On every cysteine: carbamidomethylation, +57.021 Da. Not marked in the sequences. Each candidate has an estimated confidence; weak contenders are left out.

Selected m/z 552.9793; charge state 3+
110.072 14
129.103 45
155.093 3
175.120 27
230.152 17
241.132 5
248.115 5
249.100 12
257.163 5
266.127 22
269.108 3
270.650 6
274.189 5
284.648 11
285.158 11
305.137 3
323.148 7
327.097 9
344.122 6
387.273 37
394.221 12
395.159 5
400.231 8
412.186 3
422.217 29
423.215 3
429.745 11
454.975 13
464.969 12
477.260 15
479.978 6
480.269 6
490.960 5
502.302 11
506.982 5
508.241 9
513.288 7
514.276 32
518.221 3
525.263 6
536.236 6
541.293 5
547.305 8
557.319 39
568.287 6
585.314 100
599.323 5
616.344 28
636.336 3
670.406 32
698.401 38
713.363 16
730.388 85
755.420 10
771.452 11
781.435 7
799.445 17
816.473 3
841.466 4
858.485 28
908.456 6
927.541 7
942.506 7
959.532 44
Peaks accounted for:
  175.120 y1
  274.189 y2
  387.273 y3
  502.302 y4
  616.344 y5
  730.388 y6
  858.485 y7
  429.745 y7^2
  959.532 y8
  480.269 y8^2
  400.231 b4
  514.276 b5
  585.314 b6
  698.401 b7
  799.445 b8
  927.541 b9
  257.163 y2-17
  599.323 y5-17
  713.363 y6-17
  942.506 y8-17
  241.132 b2-17
  568.287 b6-17
  284.648 b6-17^2
  781.435 b8-18
  557.319 a6
  670.406 a7
  771.452 a8
  547.305 parent-17^3
  230.152 int TK
  344.122 int NND
Rank 1: TRAANAITKNNDLVR (0.99)
Modifications: none
Formula: C68H121N25O23
Monoisotopic mass: 1655.9067 Da
Precursor error: +5.6 ppm
Explained intensity: 68%
Stretches of unproven order: T1-A4

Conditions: The sample originates from Homo sapiens. Cleaved with trypsin. The data were collected using HCD fragmentation.